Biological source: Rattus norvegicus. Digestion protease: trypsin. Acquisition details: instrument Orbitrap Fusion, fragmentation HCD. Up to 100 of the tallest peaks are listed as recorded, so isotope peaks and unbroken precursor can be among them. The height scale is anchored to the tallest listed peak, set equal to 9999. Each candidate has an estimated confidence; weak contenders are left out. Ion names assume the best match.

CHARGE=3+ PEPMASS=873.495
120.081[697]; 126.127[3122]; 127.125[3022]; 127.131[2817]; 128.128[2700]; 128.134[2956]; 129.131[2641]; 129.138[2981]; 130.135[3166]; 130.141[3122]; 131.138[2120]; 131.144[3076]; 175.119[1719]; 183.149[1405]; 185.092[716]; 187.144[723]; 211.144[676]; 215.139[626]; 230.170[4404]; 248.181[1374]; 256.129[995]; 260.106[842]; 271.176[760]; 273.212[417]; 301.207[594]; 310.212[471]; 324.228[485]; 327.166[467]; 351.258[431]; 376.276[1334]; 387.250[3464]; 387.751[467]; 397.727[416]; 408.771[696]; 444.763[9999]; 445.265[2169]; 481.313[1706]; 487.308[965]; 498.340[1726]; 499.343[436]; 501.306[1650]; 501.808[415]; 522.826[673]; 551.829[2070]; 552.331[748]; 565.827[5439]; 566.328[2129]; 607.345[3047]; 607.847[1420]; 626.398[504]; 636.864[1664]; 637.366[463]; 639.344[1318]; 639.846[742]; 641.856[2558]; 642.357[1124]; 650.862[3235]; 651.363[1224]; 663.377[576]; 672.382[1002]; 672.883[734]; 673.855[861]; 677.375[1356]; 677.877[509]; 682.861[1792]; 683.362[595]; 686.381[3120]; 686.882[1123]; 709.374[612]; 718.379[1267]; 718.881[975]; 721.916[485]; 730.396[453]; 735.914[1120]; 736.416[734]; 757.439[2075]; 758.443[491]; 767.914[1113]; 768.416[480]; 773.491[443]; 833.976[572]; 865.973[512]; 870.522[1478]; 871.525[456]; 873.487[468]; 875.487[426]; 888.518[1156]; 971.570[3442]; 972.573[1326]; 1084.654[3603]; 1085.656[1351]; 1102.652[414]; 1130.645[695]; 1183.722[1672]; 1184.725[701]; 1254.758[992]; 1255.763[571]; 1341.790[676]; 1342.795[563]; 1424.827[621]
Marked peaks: 444.763 = b4(2+), 565.827 = b6(2+), 230.170 = cleaved tag, 1084.654 = y9, 387.250 = b3(2+), 971.570 = y8, 130.135 = reporter, 126.127 = reporter, 130.141 = reporter, 131.144 = reporter, 127.125 = reporter, 129.138 = reporter, 128.134 = reporter, 127.131 = reporter, 128.128 = reporter, 129.131 = reporter, 445.265 = b4(2+) 13C, 566.328 = b6(2+) 13C, 131.138 = reporter, 757.439 = y6, 682.861 = b8(2+), 498.340 = y4, 175.119 = y1, 481.313 = y4-NH3, 1183.722 = y10, 501.306 = b5(2+), 870.522 = y7, 183.149 = PI-CO internal, 1085.656 = y9 13C, 972.573 = y8 13C, 639.344 = b7(2+), 718.379 = b9(2+), 888.518 = b4, 735.914 = y13-H2O(2+), 767.914 = b10(2+), 1254.758 = y11, 718.881 = b9(2+) 13C, 673.855 = b8-H2O(2+), 260.106 = MQ internal, 271.176 = y2-NH3, 639.846 = b7(2+) 13C, 736.416 = y13-H2O(2+) 13C, 187.144 = IT-CO internal, 1184.725 = y10 13C, 1130.645 = b6, 211.144 = PI internal, 1341.790 = y12, 215.139 = IT internal, 1424.827 = y13-CH4SO, 709.374 = b9-H2O(2+), 683.362 = b8(2+) 13C, 301.207 = b1, 833.976 = y15-CH4SO(2+), 1255.763 = y11 13C, 1342.795 = y12 13C, 865.973 = y15(2+), 626.398 = y5, 758.443 = y6 13C, 324.228 = PIL internal, 768.416 = b10(2+) 13C, 387.751 = b3(2+) 13C, 871.525 = y7 13C, 773.491 = b3, 499.343 = y4 13C, 273.212 = a1, 501.808 = b5(2+) 13C, 1102.652 = a6
Sequence: [TMT6plex]-AK[TMT6plex]DDLEM[Oxidation]SAVITIMQPILR
Match probability: 0.99
Calculated mass: 2617.4589 Da
Protein match: Inositol 1,4,5-trisphosphate-gated calcium channel ITPR1 (Itpr1, P29994)
Protein positions: 1953-1971
Taxon: Rattus norvegicus
Residues the ladder does not order: K2-D3, P16-L18